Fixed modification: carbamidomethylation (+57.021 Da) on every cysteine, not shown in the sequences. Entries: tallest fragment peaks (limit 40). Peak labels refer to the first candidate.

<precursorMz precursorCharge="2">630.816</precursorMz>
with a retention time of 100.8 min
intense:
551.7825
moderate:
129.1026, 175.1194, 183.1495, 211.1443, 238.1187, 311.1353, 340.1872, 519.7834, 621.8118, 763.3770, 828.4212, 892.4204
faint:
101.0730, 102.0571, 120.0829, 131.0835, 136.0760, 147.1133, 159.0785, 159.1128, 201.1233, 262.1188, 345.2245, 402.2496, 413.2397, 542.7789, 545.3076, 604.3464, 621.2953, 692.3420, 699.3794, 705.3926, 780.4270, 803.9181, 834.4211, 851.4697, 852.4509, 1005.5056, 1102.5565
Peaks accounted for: 175.1194: y1 +R, 345.2245: y3 +AV, 545.3076: y5 +AE, 692.3420: y6 +M[+15.9949], 763.3770: y7 +A, 892.4204: y8 +E, 1005.5056: y9 +L, 1102.5565: y10 +P, 551.7825: y10(2+), 159.0785: b2 +GT, 699.3794: y7-CH4SO, 828.4212: y8-CH4SO, 519.7834: y10-CH4SO(2+), 542.7789: y10-H2O(2+), 238.1187: b3-H2O, 131.0835: a2, 621.8118: precursor-H2O(2+), 183.1495: PL-CO internal, 211.1443: PL internal, 340.1872: PLE internal
Ranking:
* GTPLEAM[+15.9949]AEAVR (prob. 0.99)
Modifications: oxidation on M7 | Elemental formula: C52H89N15O19S | Share of listed intensity explained: 71% | Neutral mass: 1259.617 Da

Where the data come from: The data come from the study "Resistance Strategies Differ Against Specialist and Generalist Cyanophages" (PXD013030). Experimental condition: organism: Synechococcus; treatment: cyanophage infection. The digestion used trypsin. MS/MS on Q Exactive, fragmentation by HCD.